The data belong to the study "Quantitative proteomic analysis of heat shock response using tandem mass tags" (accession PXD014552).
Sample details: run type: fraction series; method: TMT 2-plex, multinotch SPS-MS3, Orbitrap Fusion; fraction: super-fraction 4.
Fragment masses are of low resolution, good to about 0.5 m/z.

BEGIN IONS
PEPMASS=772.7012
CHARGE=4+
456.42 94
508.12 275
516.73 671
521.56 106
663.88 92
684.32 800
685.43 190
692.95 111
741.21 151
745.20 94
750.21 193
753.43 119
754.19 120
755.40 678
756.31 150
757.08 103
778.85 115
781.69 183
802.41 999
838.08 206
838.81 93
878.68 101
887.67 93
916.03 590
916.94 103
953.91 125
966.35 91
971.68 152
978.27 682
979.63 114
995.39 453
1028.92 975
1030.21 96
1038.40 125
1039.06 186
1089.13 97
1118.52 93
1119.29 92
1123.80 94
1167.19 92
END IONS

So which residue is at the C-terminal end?
That is arginine (R).

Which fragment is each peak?
516.73 [y7^2+], 781.69 [y10^2+], 838.08 [y11^2+], 887.67 [y12^2+], 995.39 [y15^2+], 663.88 [y15^3+], 1039.06 [y16^2+], 692.95 [y16^3+], 1118.52 [y17^2+], 1167.19 [y18^2+], 802.41 [y19^3+], 456.42 [b2], 684.32 [b4], 755.40 [b5], 1028.92 [b16^2+], 916.03 [y13^2+ or y22^3+], 685.43 [b4 iso1], 756.31 [b5 iso1]

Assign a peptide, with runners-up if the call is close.
[TMT6plex]-ILLDAPC[Carbamidomethyl]SGTGVIGK[TMT6plex]DQSVK[TMT6plex]VSR (high, 99%)

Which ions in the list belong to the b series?
b2, b4, b5 and b16.

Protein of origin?
25S rRNA (cytosine(2870)-C(5))-methyltransferase (NOP2, P40991), residues 418 to 440.

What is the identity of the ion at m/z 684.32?
The peak at m/z 684.32 comes from b4, that is, the first 4 residues (ILLD), charge 1+.

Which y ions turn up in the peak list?
y7, y10, y11, y12, y15, y16, y17, y18 and y19.